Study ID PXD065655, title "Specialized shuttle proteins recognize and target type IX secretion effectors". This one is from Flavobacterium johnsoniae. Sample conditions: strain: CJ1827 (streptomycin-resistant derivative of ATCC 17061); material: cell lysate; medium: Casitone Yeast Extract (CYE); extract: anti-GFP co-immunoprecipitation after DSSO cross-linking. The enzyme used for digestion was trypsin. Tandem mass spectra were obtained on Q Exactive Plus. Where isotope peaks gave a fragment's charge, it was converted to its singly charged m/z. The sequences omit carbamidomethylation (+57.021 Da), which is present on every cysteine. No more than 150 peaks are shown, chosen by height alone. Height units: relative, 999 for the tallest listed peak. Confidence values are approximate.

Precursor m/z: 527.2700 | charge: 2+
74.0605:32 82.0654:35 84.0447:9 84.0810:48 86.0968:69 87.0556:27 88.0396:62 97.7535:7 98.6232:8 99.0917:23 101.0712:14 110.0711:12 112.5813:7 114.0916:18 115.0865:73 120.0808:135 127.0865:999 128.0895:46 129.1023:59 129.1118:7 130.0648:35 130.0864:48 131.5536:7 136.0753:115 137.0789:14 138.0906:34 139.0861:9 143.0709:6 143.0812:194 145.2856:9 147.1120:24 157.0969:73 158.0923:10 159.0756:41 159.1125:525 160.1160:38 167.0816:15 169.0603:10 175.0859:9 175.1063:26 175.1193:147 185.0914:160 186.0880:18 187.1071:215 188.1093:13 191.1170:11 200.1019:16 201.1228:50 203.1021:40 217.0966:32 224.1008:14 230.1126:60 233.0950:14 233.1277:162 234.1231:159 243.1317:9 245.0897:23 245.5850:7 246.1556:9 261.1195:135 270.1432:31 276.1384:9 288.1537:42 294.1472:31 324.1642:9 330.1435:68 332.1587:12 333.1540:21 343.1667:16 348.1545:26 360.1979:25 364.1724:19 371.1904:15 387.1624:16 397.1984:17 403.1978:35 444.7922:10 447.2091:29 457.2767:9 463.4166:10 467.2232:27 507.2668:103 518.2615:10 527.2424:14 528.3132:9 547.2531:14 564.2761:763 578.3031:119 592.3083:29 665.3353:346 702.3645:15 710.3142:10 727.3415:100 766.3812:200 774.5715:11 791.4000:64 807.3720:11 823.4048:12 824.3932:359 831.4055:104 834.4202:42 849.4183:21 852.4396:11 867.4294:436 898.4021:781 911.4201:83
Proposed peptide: SVTTSAFNAR, 99%
Modified residues: none
Calculated mass: 1052.5251 Da
Share of listed intensity explained: 30%
Backbone bonds with an ion: 8 of 9
Taxon: Flavobacterium johnsoniae
Measured neutral mass: 1052.525 Da
Marked peaks: 74.0605 is immonium T | 87.0556 is immonium N | 120.0808 is immonium F | 129.1118 is immonium R | 158.0923 is y1-NH3 | 159.1125 is a2 | 160.1160 is a2 iso1 | 175.1193 is y1 | 187.1071 is b2 | 188.1093 is b2 iso1 | 246.1556 is y2 | 270.1432 is b3-H2O | 288.1537 is b3 | 324.1642 is y6-H2O^2+ | 333.1540 is internal-AFN | 360.1979 is y3 | 371.1904 is b4-H2O | 507.2668 is y4 | 518.2615 is parent-H2O^2+ | 578.3031 is y5 | 665.3353 is y6 | 766.3812 is y7 | 849.4183 is y8-H2O | 867.4294 is y8